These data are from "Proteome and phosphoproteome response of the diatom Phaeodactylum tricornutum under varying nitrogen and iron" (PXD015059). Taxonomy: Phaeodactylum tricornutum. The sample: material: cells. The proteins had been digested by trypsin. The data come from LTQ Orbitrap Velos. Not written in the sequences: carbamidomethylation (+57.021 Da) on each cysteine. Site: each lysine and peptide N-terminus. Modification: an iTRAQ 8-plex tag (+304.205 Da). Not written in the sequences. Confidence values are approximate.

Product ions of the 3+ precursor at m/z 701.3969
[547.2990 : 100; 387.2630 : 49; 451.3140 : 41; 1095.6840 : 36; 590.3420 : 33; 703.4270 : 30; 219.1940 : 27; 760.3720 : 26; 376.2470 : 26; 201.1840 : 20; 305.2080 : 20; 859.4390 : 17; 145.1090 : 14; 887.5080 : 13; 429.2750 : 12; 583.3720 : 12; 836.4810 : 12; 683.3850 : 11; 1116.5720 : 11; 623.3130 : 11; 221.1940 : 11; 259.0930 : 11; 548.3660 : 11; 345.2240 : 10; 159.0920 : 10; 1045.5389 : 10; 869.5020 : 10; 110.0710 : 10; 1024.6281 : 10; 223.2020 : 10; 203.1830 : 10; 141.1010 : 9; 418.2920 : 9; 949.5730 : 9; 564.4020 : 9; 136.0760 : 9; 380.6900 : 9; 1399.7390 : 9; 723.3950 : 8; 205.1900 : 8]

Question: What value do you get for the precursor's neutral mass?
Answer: 2101.169 Da, the result of (m/z minus 1.00728) times 3.

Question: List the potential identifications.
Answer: GLDIPSVASVVHYDVAR (90%)

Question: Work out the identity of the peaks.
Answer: 110.0710 (immonium H), 136.0760 (immonium Y), 345.2240 (y3), 380.6900 (y6 2+), 590.3420 (b3), 623.3130 (y5), 703.4270 (b4), 760.3720 (y6), 859.4390 (y7), 869.5020 (b6-H2O), 887.5080 (b6), 1045.5389 (y9), 1116.5720 (y10), 1399.7390 (y13)

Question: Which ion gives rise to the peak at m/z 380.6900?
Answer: m/z 380.6900 is identified as y6 2+, representing the last 6 residues (HYDVAR), charge 2+.

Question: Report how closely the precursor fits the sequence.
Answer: The calculated m/z is 701.3898, so the error is +10.2 ppm.

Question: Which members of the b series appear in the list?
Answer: b3, b4 and b6.

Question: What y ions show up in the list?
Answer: y3, y5, y6, y7, y9, y10 and y13.